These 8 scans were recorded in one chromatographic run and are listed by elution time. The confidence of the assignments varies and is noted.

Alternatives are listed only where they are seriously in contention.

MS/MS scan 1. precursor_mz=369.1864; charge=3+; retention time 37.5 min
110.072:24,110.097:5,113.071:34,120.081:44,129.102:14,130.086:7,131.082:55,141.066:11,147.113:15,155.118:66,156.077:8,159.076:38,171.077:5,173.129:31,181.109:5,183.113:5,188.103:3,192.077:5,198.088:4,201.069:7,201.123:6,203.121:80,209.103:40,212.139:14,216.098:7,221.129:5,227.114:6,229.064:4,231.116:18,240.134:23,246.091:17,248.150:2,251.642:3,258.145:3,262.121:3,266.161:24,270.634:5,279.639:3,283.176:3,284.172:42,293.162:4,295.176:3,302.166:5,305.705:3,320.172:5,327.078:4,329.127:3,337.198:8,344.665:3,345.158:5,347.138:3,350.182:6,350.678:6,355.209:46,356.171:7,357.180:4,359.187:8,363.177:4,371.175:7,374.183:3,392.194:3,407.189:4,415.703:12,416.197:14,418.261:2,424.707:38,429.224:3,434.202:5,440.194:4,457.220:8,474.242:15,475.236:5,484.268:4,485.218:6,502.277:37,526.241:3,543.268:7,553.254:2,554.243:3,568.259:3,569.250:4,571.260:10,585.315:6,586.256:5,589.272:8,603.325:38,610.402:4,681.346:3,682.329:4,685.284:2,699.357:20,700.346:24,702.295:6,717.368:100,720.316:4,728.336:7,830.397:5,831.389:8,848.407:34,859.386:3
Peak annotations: y_1 (147.113); y_2 (284.172); y_3 (355.209); y_4 (502.277); y_4²⁺ (251.642); y_5 (603.325); y_5²⁺ (302.166); y_6 (717.368); y_6²⁺ (359.187); y_7 (848.407); y_7²⁺ (424.707); y_8²⁺ (474.242); b_2 (159.076); b_3 (258.145); y_1-H2O (129.102); y_1-NH3 (130.086); y_2-H2O (266.161); y_3-H2O (337.198); y_4-H2O (484.268); y_5-H2O (585.315); y_5-H2O²⁺ (293.162); y_6-H2O (699.357); y_6-NH3 (700.346); y_6-H2O²⁺ (350.182); y_6-NH3²⁺ (350.678); y_7-H2O (830.397); y_7-NH3 (831.389); y_7-H2O²⁺ (415.703); y_7-NH3²⁺ (416.197); b_2-H2O (141.066); b_3-H2O (240.134); b_4-H2O (371.175); b_5-H2O (485.218); a_2 (131.082); int. TV-CO (173.129); int. AH-CO (181.109); int. TV-H2O (183.113); int. NT-CO (188.103); int. NT-H2O (198.088); int. TV (201.123); int. VM-CO (203.121); int. AH (209.103); int. NT (216.098); int. VM (231.116); int. MN (246.091); int. MNT-H2O (329.127); int. VMN (345.158); int. MNT (347.138); int. FAH (356.171); int. NTFA (434.202); int. TFAH (457.220); imm(H) (110.072); imm(F) (120.081)
Peptide: GTVMNTFAHK, 99%

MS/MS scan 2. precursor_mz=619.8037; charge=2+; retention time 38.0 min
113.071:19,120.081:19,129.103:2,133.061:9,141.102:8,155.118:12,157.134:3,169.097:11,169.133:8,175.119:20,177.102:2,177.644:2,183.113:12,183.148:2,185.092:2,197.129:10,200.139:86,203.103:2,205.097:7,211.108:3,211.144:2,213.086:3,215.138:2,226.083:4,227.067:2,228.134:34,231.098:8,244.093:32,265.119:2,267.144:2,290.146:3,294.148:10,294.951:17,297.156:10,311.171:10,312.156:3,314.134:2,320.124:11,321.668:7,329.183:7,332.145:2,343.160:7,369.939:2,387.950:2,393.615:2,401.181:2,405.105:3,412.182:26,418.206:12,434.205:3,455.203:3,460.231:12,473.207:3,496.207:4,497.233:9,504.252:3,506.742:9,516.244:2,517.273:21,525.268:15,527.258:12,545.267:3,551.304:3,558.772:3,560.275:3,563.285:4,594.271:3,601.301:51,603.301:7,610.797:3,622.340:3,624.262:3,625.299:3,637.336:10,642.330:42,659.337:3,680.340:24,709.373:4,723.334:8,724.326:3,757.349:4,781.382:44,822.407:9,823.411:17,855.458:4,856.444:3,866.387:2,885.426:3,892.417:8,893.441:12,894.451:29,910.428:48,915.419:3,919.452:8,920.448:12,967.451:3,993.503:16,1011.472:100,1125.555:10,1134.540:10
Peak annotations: y_1 (175.119); y_2 (290.146); y_3 (418.206); y_4 (517.273); y_5 (680.340); y_6 (781.382); y_7 (910.428); y_8 (1011.472); b_2 (228.134); b_3 (329.183); y_3-NH3 (401.181); y_7-H2O (892.417); y_8-H2O²⁺ (497.233); b_2-NH3 (211.108); b_3-H2O (311.171); b_3-NH3 (312.156); a_2 (200.139); p-H2O²⁺ (610.797); int. LT-H2O (197.129); int. TE-CO (203.103); int. TE-H2O (213.086); int. LT (215.138); int. TE (231.098); int. QD (244.093); int. TY (265.119); int. TET-H2O (314.134); int. TET (332.145); int. VQD (343.160)
Peptide: NLTETYVQDR, 99%

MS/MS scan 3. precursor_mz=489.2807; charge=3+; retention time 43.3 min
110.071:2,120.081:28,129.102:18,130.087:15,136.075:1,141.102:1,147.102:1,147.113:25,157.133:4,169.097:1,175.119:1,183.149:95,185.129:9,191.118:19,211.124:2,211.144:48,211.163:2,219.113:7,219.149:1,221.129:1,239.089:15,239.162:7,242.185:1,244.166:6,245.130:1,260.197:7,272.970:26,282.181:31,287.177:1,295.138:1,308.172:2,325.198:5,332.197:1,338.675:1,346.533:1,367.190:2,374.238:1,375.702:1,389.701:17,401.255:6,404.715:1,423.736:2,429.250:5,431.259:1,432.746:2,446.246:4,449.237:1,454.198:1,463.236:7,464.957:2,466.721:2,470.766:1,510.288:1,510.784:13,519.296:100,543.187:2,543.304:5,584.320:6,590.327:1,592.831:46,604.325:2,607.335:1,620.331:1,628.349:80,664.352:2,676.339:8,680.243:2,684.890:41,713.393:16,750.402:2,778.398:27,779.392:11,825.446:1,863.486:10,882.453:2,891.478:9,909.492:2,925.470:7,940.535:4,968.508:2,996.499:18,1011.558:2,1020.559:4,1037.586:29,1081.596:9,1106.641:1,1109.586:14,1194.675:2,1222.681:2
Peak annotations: y_1 (147.113); y_2 (260.197); y_3 (374.238); y_4 (431.259); y_8 (713.393); y_10 (940.535); y_10²⁺ (470.766); y_11 (1037.586); y_11²⁺ (519.296); y_12²⁺ (592.831); y_13²⁺ (628.349); y_14²⁺ (684.890); b_2 (211.144); b_3 (282.181); b_4 (429.250); y_1-H2O (129.102); y_1-NH3 (130.087); y_2-H2O (242.185); y_11-NH3 (1020.559); y_11-NH3²⁺ (510.784); y_12-NH3²⁺ (584.320); a_2 (183.149); a_4 (401.255); int. PA-CO (141.102); int. LA-CO (157.133); int. PA (169.097); int. LA (185.129); int. AF-CO (191.118); int. AF (219.113); int. FP (245.130); int. PAR (325.198); int. LAF (332.197); imm(F) (120.081)
Peptide: PLAFPARPGGAGNIK, 99%

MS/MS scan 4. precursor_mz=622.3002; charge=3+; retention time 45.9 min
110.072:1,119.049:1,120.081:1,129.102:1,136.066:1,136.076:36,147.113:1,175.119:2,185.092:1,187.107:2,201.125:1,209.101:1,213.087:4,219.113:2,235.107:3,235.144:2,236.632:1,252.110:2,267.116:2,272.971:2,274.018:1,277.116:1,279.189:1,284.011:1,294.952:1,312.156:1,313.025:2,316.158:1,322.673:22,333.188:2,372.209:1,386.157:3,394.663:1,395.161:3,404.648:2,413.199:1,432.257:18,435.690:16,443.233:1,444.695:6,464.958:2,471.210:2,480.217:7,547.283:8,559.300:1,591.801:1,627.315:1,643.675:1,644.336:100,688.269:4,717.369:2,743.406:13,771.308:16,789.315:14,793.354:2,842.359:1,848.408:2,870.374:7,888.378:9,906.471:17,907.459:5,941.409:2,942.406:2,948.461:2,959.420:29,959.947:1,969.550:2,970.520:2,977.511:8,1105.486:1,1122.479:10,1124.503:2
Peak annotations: y_1 (175.119); y_3 (333.188); y_4 (432.257); y_5 (547.283); y_6 (644.336); y_6²⁺ (322.673); y_7 (743.406); y_7²⁺ (372.209); y_8 (906.471); y_9 (977.511); b_2 (252.110); b_6 (688.269); b_7 (789.315); b_7²⁺ (395.161); b_8 (888.378); b_8²⁺ (444.695); b_9 (959.420); b_9²⁺ (480.217); b_10 (1122.479); y_3-NH3 (316.158); y_6-NH3 (627.315); b_7-H2O (771.308); b_7-H2O²⁺ (386.157); b_8-H2O (870.374); b_8-H2O²⁺ (435.690); b_9-H2O (941.409); b_9-NH3 (942.406); b_9-H2O²⁺ (471.210); int. PD-CO (185.092); int. TV (201.125); int. PD (213.087); int. AY (235.107); int. VPD (312.156); imm(H) (110.072); imm(Y) (136.076)
Peptide: NHDGTYTVAYVPDVTGR, 99%

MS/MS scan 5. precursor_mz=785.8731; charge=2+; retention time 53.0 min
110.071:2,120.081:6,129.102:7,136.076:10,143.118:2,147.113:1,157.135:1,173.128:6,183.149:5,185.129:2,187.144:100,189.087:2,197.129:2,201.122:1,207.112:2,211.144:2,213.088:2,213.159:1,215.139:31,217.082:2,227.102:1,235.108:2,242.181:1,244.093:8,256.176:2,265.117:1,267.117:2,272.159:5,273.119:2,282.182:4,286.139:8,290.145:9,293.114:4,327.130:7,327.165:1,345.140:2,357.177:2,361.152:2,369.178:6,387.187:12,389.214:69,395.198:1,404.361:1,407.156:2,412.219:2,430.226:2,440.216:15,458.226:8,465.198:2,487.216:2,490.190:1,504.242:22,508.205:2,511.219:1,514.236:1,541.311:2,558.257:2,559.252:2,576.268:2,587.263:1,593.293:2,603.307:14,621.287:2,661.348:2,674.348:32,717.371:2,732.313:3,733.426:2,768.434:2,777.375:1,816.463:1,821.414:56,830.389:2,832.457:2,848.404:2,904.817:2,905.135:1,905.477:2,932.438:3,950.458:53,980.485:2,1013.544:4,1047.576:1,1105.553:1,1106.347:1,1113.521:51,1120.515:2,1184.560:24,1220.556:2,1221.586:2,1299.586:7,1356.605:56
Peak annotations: y_2 (290.145); y_3 (389.214); y_4 (504.242); y_5 (603.307); y_6 (674.348); y_7 (821.414); y_8 (950.458); y_9 (1113.521); y_10 (1184.560); y_11 (1299.586); y_12 (1356.605); b_2 (215.139); b_3 (272.159); b_4 (387.187); b_5 (458.226); b_6 (621.287); y_2-NH3 (273.119); y_4-NH3 (487.216); y_8-H2O (932.438); b_2-H2O (197.129); b_4-H2O (369.178); b_5-H2O (440.216); b_7-H2O (732.313); a_2 (187.144); a_5 (430.226); a_6 (593.293); int. AY-CO (207.112); int. AY (235.108); int. GDA (244.093); int. VR (256.176); int. YE-CO (265.117); int. LGD (286.139); int. YE (293.114); int. LGDA (357.177); int. GDAY (407.156); int. AYEF (511.219); imm(F) (120.081); imm(Y) (136.076)
Peptide: TLGDAYEFAVDVRD, 99%

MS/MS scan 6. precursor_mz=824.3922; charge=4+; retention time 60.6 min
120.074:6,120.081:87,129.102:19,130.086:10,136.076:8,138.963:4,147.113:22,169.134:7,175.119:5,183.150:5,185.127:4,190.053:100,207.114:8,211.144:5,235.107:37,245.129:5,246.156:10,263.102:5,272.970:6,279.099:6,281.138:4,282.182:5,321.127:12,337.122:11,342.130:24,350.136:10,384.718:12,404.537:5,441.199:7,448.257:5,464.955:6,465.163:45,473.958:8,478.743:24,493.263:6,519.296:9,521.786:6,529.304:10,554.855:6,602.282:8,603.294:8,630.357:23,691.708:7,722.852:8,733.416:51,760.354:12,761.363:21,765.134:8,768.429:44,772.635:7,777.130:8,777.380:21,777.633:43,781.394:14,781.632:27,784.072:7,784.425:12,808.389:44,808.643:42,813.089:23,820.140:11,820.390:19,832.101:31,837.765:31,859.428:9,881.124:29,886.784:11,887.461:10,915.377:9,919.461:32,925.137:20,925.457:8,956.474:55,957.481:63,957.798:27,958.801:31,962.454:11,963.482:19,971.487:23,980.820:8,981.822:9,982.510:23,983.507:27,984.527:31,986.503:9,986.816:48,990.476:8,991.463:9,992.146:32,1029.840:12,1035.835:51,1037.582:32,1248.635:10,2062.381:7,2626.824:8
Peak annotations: y_1 (147.113); y_11 (1037.582); y_11²⁺ (519.296); y_15²⁺ (733.416); y_22³⁺ (784.072); y_23³⁺ (813.089); y_24³⁺ (832.101); y_25³⁺ (881.124); y_26³⁺ (919.461); y_27³⁺ (957.798); y_28³⁺ (986.816); y_29³⁺ (1035.835); y_29⁴⁺ (777.130); b_1 (190.053); b_2 (337.122); y_1-H2O (129.102); y_1-NH3 (130.086); p-CH4SO⁴⁺ (808.389); p-NH3⁴⁺ (820.140); int. PLA (282.182); int. FSD (350.136); int. FSDD (465.163); imm(F) (120.081); y_29⁴⁺ M+1 (777.380); y_29⁴⁺ M+2 (777.633); p-CH4SO⁴⁺ M+1 (808.643); p-NH3⁴⁺ M+1 (820.390)
Peptide: (+42.01)-M(+15.99)FSDDFGSFMRPHSEPLAFPARPGGAGNIK, 80%; alternatively (+42.01)-MFSDDFGSFM(+15.99)RPHSEPLAFPARPGGAGNIK, 10%
The doubt is over which residue is modified.

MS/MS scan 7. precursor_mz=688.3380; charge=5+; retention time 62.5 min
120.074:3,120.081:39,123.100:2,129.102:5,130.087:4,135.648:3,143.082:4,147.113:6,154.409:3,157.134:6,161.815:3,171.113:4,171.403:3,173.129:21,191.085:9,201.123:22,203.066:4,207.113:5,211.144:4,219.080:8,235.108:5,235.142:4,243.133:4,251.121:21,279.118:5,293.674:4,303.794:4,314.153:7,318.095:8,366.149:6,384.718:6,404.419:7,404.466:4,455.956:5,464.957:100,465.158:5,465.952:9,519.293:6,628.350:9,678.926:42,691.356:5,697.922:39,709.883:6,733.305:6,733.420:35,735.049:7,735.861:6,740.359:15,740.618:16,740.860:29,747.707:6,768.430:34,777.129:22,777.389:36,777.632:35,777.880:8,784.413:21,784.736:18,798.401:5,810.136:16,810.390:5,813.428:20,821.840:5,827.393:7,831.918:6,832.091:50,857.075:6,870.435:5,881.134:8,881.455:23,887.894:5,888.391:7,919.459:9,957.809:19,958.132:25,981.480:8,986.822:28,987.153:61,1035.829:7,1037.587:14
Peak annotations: y_1 (147.113); y_11 (1037.587); y_11²⁺ (519.293); y_13²⁺ (628.350); y_15²⁺ (733.420); y_21³⁺ (735.049); y_24³⁺ (832.091); y_25³⁺ (881.134); y_26³⁺ (919.459); y_27³⁺ (957.809); y_28³⁺ (986.822); y_29³⁺ (1035.829); b_2 (201.123); y_1-H2O (129.102); y_1-NH3 (130.087); b_3-H2O (314.153); a_2 (173.129); int. SDD (318.095); int. SMF (366.149); imm(F) (120.081); y_28³⁺ M+1 (987.153)
Peptide: LSMFSDDFGSFMRPHSEPLAFPARPGGAGNIK with an M+1 precursor, 90%

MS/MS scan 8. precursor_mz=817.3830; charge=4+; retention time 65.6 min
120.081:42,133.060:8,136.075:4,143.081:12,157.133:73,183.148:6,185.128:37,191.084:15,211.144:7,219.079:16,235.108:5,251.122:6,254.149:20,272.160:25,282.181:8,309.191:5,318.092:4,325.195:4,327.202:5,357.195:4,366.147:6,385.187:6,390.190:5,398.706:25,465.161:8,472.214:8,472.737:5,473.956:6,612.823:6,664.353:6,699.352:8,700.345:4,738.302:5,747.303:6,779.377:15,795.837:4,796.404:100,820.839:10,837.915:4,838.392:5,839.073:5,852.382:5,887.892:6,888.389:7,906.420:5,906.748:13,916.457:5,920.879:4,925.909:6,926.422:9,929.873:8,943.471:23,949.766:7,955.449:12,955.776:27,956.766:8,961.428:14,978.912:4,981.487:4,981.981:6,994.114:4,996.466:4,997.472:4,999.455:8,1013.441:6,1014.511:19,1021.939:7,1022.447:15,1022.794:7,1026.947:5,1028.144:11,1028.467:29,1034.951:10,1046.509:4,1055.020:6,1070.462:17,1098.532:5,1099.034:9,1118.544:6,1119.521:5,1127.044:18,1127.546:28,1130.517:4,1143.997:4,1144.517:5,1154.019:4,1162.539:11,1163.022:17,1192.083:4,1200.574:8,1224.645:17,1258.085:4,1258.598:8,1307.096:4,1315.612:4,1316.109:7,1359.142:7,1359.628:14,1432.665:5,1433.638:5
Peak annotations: y_1 (133.060); y_6 (472.214); y_8 (699.352); y_9 (796.404); y_9²⁺ (398.706); y_10 (943.471); y_11 (1014.511); y_13 (1224.645); y_13²⁺ (612.823); y_17²⁺ (837.915); y_19²⁺ (981.487); y_20²⁺ (1055.020); y_21²⁺ (1098.532); y_22²⁺ (1127.044); y_23²⁺ (1200.574); y_24²⁺ (1258.085); y_24³⁺ (839.073); y_25²⁺ (1315.612); y_26²⁺ (1359.142); y_26³⁺ (906.420); y_27²⁺ (1432.665); y_27³⁺ (955.449); y_29³⁺ (1028.144); b_2 (185.128); b_3 (272.160); b_18²⁺ (1021.939); b_19²⁺ (1070.462); b_21²⁺ (1162.539); y_9-NH3 (779.377); y_9-NH3²⁺ (390.190); y_11-NH3 (997.472); y_20-NH3²⁺ (1046.509); y_22-NH3²⁺ (1118.544); y_23-NH3²⁺ (1192.083); y_25-NH3²⁺ (1307.096); b_3-H2O (254.149); b_4-H2O (385.187); b_21-NH3²⁺ (1154.019); a_2 (157.133); int. PL-CO (183.148); int. SM-CO (191.084); int. PL (211.144); int. SM (219.079); int. FS (235.108); int. PLA (282.181); int. SDD (318.092); int. PAR (325.195); int. SMF (366.147); int. FSDD (465.161); imm(F) (120.081); y_26³⁺ M+1 (906.748); y_27³⁺ M+1 (955.776); y_19²⁺ M+1 (981.981); b_18²⁺ M+1 (1022.447); y_21²⁺ M+1 (1099.034); y_22²⁺ M+1 (1127.546); y_24²⁺ M+1 (1258.598); y_25²⁺ M+1 (1316.109)
Peptide: ALSMFSDDFGSFMRPHSEPLAFPARPGGAGN, 99%

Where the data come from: The origin of the sample is Homo sapiens. Fragmentation technique: HCD.